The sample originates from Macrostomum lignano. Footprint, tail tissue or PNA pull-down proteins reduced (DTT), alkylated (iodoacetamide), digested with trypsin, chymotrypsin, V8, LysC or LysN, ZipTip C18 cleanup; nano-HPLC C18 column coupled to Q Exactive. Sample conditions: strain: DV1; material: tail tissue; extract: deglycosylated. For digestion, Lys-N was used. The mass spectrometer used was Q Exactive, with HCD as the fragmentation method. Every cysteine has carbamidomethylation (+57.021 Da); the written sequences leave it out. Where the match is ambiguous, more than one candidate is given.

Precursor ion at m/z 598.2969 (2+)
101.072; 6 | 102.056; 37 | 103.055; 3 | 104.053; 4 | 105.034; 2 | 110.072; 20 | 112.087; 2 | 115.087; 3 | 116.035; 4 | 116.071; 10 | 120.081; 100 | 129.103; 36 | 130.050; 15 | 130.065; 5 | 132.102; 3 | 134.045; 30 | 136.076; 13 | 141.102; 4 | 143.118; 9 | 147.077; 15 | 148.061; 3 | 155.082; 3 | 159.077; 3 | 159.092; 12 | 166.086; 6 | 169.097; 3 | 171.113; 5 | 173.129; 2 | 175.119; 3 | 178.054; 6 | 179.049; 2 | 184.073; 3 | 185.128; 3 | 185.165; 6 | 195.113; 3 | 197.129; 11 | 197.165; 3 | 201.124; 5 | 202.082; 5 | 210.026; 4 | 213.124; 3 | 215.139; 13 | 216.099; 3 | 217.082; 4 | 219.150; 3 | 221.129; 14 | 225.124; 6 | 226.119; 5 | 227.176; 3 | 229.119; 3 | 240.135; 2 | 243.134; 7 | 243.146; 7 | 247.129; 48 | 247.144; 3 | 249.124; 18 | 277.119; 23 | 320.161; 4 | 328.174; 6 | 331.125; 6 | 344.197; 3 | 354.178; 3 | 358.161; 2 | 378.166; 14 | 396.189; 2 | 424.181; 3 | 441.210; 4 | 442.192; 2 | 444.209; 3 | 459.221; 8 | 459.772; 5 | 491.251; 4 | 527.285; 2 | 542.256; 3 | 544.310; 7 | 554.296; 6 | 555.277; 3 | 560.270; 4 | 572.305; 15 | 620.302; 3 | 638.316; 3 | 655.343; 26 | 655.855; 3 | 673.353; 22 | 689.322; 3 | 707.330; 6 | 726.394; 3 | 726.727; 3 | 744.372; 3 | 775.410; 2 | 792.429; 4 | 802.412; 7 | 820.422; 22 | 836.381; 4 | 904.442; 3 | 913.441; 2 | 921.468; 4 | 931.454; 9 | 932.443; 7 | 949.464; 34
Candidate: KNSEITFELD
Confidence in the match: 99%
Modified residues: none
Chemical formula: C52H82N12O20
Theoretical neutral mass: 1194.5768 Da
Explained intensity: 64%
Bond coverage: 7 of 9
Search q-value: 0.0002
Annotation:
120.08,immonium F
247.13,y2
102.06,immonium E
949.46,b8
134.05,y1
655.34,b6-H2O
277.12,int(FE)
673.35,b6
820.42,b7
249.12,int(TF)
572.31,b5
221.13,int(TF-CO)
378.17,int(TFE)
215.14,int(IT)
197.13,int(IT-H2O)
931.45,b8-H2O
459.22,b4
544.31,a5
243.13,int(EI)
243.15,b2
802.41,b7-H2O
932.44,b8-NH3
331.13,int(NSE)
225.12,int(EI-H2O)
328.17,b6-H2O^2
554.30,b5-H2O
226.12,b2-NH3
202.08,int(NS)
491.25,int(EITF)
921.47,a8
441.21,b4-H2O
217.08,int(SE)
792.43,a7
116.04,y1-H2O
444.21,int(NSEI)
229.12,y2-H2O
555.28,b5-NH3
184.07,int(NS-H2O)
358.16,y3-H2O
442.19,b4-NH3